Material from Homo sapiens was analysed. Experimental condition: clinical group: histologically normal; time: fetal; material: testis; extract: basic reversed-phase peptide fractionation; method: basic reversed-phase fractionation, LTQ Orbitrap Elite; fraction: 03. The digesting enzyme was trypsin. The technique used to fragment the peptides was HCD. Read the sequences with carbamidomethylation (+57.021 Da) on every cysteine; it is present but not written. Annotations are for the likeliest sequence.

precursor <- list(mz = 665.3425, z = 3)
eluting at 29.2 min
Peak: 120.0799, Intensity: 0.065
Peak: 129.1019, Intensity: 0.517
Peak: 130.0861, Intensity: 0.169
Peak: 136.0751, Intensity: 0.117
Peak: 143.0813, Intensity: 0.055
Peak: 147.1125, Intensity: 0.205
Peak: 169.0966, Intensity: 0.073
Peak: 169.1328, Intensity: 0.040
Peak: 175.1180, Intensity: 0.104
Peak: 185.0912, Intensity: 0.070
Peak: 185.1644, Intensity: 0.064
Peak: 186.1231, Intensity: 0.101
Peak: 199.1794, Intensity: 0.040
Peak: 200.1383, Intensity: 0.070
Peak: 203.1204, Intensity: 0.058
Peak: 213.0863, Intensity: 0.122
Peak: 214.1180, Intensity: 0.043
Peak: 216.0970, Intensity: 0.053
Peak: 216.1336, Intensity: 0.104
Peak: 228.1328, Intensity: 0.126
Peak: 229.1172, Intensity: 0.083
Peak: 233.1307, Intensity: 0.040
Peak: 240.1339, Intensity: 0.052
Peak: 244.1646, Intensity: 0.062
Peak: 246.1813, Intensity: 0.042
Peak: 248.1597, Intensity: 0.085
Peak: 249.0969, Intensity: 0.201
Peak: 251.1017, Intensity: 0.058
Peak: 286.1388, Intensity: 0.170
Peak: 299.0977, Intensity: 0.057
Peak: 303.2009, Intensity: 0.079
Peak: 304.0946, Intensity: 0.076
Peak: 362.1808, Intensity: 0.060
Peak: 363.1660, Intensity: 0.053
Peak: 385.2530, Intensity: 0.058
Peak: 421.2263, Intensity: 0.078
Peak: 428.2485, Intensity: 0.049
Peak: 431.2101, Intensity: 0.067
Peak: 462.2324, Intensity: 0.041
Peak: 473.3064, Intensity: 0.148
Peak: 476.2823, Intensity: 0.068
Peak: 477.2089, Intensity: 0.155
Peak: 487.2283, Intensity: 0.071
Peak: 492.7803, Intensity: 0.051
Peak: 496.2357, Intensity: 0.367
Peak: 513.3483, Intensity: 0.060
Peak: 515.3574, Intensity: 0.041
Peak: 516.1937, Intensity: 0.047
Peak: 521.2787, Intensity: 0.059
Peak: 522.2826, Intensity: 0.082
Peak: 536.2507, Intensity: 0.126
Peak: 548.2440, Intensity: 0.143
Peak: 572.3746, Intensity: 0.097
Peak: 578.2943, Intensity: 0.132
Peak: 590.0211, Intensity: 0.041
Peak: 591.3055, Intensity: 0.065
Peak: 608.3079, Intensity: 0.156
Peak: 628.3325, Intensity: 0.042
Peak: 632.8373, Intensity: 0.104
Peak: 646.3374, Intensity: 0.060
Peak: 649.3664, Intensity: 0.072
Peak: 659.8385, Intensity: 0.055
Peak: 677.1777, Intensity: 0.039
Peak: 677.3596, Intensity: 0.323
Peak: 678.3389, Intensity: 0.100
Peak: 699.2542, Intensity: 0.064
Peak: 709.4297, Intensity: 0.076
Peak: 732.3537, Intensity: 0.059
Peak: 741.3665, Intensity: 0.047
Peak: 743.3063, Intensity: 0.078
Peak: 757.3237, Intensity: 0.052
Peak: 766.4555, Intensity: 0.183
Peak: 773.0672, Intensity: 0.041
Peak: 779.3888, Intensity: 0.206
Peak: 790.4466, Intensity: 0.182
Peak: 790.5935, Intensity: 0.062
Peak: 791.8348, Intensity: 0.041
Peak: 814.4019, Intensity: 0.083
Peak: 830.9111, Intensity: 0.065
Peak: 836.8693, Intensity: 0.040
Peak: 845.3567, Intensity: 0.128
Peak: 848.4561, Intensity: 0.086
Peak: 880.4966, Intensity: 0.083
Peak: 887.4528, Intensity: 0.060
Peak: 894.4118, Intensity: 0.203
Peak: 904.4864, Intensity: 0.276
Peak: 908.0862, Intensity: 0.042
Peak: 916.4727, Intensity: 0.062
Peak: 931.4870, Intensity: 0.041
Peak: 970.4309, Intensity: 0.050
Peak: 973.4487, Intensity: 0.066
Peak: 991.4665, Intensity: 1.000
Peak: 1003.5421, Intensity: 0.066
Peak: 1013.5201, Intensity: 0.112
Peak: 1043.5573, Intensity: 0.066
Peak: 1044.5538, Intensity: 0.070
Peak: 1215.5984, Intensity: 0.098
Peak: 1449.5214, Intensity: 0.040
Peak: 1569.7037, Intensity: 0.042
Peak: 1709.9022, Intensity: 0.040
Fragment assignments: {"y9": 991.4665, "y1-H2O": 129.1019, "y9 2+": 496.2357, "b7": 677.3596, "b9": 904.4864, "y7": 779.3888, "y1": 147.1125, "y8": 894.4118, "b8": 790.4466, "y1-NH3": 130.0861, "b6": 578.2943, "internal GAV": 228.1328, "b2": 216.1336, "y6": 678.3389, "a7": 649.3664, "y9-H2O 2+": 487.2283, "y4": 476.2823, "y9-H2O": 973.4487, "b10": 1003.5421, "y5": 591.3055, "F immonium": 120.0799, "b9-NH3": 887.4528, "internal FSGA": 363.1660, "internal SGA": 216.0970, "internal PDTSD": 516.1937}
Match: SKFSGAVLNVPDTSDNSKK - 0.99
Modifications: none
Elemental formula: C85H140N24O31
Monoisotopic mass: 1993.0116 Da
Bond coverage: 12 of 18
Source protein: Serine/threonine-protein kinase MRCK beta (CDC42BPB, Q9Y5S2)
Species: Homo sapiens
Neutral mass: 1993.006 Da